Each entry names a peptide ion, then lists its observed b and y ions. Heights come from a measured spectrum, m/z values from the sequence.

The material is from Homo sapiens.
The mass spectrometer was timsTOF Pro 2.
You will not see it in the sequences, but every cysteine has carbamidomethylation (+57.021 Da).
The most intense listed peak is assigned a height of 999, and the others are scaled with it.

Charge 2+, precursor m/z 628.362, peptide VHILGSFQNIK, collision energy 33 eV
237.135	999	b2
260.197	44	y2
350.219	496	b3
374.240	161	y3
463.303	174	b4
502.298	161	y4
520.324	178	b5
607.356	80	b6
649.367	161	y5
736.399	151	y6
754.425	184	b7
793.420	429	y7
882.483	124	b8
906.504	312	y8
996.526	154	b9
1019.588	215	y9
1109.610	90	b10

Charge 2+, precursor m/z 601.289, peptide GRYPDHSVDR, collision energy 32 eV
290.146	53	y2
377.193	241	b3
389.214	299	y3
476.246	275	y4
589.273	555	b5
613.305	999	y5
726.332	48	b6
728.332	111	y6
813.364	63	b7
825.385	203	y7
912.432	101	b8
988.448	101	y8
1027.459	183	b9

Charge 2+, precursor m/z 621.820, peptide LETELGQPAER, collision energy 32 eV
243.134	187	b2
304.162	150	y2
344.182	315	b3
375.199	40	y3
472.251	402	y4
473.224	201	b4
586.308	59	b5
600.310	121	y5
643.330	168	b6
657.331	999	y6
770.416	399	y7
899.458	172	y8
1000.506	230	y9
1129.548	128	y10

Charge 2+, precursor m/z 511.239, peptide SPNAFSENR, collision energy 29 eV
299.135	353	b3
370.172	169	b4
418.204	784	y3
505.237	845	y4
652.305	999	y5
723.342	200	y6
837.385	369	y7

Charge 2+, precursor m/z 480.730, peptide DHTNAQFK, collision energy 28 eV
253.093	999	b2
294.181	335	y2
354.141	511	b3
422.240	176	y3
468.184	412	b4
493.277	599	y4
539.221	675	b5
607.320	220	y5
667.279	241	b6
708.367	906	y6
814.348	241	b7

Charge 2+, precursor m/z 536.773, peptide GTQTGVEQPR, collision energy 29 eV
272.172	154	y2
400.230	589	y3
529.273	999	y4
544.273	295	b6
628.341	282	y5
685.363	871	y6
786.410	948	y7

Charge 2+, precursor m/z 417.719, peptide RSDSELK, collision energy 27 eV
260.197	159	y2
359.167	162	b3
389.239	86	y3
446.199	394	b4
476.271	38	y4
575.242	999	b5
591.298	80	y5
678.330	118	y6
688.326	204	b6

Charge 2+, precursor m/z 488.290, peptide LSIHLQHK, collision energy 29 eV
284.172	817	y2
412.230	274	y3
451.266	451	b4
525.314	999	y4
564.350	344	b5
662.373	752	y5
692.409	290	b6
775.457	285	y6
829.468	236	b7
862.489	317	y7

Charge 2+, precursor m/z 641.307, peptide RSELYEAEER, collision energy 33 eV
304.162	227	y2
486.267	999	b4
504.241	704	y4
633.284	307	y5
649.330	272	b5
778.373	261	b6
909.431	114	y7
978.453	125	b8
1107.495	500	b9
1125.506	148	y9